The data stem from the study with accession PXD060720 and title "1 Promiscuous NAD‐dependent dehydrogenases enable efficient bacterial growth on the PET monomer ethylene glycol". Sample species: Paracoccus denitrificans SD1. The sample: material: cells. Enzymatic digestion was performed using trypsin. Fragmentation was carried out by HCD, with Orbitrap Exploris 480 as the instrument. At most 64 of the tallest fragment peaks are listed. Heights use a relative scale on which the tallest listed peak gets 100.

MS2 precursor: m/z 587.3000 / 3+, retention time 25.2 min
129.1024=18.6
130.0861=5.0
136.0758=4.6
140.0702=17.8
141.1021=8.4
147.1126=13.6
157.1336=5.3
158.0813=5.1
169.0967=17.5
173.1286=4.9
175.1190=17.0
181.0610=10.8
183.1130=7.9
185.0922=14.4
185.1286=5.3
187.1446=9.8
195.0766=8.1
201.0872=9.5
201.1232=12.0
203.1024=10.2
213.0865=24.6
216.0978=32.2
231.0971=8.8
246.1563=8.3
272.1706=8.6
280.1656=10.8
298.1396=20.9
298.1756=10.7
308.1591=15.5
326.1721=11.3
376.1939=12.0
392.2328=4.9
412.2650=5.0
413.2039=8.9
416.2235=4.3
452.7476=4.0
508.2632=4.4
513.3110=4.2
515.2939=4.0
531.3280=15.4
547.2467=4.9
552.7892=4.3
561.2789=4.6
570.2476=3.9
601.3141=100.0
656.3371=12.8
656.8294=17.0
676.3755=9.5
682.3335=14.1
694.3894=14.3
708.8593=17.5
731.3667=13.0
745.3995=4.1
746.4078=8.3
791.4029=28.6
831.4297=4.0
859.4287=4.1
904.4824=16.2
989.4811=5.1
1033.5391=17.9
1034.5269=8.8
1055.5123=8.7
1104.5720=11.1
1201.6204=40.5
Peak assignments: y1 +K 147.1126; y3 +HK 412.2650; y4 +T 513.3110; y5 +Y 676.3755; y6 +D 791.4029; y7 +I 904.4824; y7++ 452.7476; y8 +E 1033.5391; y9 +A 1104.5720; y9++ 552.7892; y10 +P 1201.6204; y10++ 601.3141; y12++ +SQ 708.8593; b2 +ET 231.0971; y1-H2O 129.1024; y1-NH3 130.0861; y8-H2O++ 508.2632; y11-NH3++ 656.8294; b2-H2O 213.0865; b3-H2O 326.1721; b4-H2O 413.2039; a2 203.1024; int. PA-CO 141.1021; int. PA 169.0967; int. IS-CO 173.1286; int. IS-H2O 183.1130; int. AE 201.0872; int. IS 201.1232; int. SQ 216.0978; int. PAE 298.1396; Y immonium 136.0758
Suggested sequence: ETISQPAEIDYTHKK (very strong)
Elemental formula: C77H122N20O27
Calculated mass: 1758.8788 Da
Error: -0.4 ppm
Matched intensity: 63%
Source protein: Elongation factor G (fusA, A1B023)
Species: Paracoccus denitrificans
Precursor neutral mass: 1758.878 Da
Residues the ladder does not order: E1-T2, S4-Q5, H13-K14